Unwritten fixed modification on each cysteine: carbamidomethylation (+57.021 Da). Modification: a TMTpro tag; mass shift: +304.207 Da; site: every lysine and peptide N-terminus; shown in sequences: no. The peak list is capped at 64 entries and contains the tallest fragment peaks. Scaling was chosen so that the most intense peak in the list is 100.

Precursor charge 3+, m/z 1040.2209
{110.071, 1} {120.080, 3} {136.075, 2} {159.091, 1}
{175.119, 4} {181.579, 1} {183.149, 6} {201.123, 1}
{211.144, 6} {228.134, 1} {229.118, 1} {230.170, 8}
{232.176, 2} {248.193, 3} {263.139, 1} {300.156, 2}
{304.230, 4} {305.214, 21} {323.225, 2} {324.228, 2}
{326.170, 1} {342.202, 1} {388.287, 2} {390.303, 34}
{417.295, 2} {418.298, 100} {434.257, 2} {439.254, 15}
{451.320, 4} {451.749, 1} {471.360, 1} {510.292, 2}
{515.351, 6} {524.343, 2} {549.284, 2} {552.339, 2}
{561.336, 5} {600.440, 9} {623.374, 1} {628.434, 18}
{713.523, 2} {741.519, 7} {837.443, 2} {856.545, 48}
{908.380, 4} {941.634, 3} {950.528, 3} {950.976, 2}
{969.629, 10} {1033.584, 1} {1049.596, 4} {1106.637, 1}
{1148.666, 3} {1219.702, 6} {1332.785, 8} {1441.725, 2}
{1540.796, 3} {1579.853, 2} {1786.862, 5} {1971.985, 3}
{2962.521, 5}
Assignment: EDEDDKTVMDLAVVLFETATLR [90%]
PTMs: only the fixed ones; Molecular formula: C124[13C]14H226N28[15N]4O46S; Theoretical neutral mass: 3117.6401 Da; Precursor mass error: +0.3 ppm; Organism: Mus musculus; Precursor neutral mass: 3117.641 Da; Order taken from the database: E3-D5, K6-T7, M9-D10, F16-E17, T18-L21
Annotation: immonium F = 120.080, y1 = 175.119, cleaved tag = 305.214, b1 = 434.257, b2 = 549.284, y5 = 561.336, y7 = 837.443, b5 = 908.380, y8 = 950.528, y9 = 1049.596, y10 = 1148.666, y11 = 1219.702, y12 = 1332.785, b7 = 1441.725, b8 = 1540.796, b10 = 1786.862

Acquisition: Taxon: Mus musculus. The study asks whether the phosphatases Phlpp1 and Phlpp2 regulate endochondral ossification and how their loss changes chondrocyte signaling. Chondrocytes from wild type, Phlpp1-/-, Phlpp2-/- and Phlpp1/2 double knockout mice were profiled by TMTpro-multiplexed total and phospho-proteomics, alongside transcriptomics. Peptides were generated by digestion with trypsin. Mass spectrometer: Orbitrap Fusion Lumos.